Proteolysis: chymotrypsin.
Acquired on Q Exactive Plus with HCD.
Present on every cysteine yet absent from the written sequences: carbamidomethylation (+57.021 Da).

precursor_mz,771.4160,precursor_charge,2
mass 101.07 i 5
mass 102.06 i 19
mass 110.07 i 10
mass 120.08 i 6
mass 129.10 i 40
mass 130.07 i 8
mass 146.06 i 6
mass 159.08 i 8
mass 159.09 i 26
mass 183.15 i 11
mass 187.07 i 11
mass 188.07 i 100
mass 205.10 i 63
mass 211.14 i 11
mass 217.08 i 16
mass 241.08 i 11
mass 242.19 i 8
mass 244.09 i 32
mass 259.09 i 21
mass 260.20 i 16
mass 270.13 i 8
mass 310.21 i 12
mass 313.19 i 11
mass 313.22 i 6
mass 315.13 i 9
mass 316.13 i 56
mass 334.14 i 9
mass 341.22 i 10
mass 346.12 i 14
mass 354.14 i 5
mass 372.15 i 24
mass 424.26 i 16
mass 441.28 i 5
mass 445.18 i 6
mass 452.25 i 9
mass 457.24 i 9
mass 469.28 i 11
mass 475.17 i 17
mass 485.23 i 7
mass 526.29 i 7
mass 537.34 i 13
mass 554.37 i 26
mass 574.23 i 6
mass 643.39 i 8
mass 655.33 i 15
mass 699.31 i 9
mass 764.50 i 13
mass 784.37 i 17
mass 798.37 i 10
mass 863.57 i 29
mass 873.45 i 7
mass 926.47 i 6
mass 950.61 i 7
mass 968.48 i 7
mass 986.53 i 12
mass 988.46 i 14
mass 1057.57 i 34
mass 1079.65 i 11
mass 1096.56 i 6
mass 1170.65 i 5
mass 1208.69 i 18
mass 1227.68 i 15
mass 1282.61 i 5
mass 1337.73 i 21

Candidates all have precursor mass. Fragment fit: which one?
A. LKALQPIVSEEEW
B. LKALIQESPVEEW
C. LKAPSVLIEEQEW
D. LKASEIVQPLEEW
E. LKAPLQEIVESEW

The answer is A, LKALQPIVSEEEW.

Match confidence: near certain
Fragment assignments: 101.07 imm. Q | 102.06 imm. E | 159.09 imm. W | 205.10 y1 | 242.19 b2 | 310.21 internal PIV | 313.19 internal ALQ | 313.22 b3 | 316.13 y2-H2O | 334.14 y2 | 346.12 internal SEE | 441.28 internal KALQ | 475.17 internal SEEE | 526.29 internal PIVSE | 537.34 b5-NH3 | 554.37 b5 | 655.33 internal PIVSEE | 764.50 b7 | 863.57 b8 | 950.61 b9 | 988.46 y8 | 1079.65 b10 | 1208.69 b11 | 1337.73 b12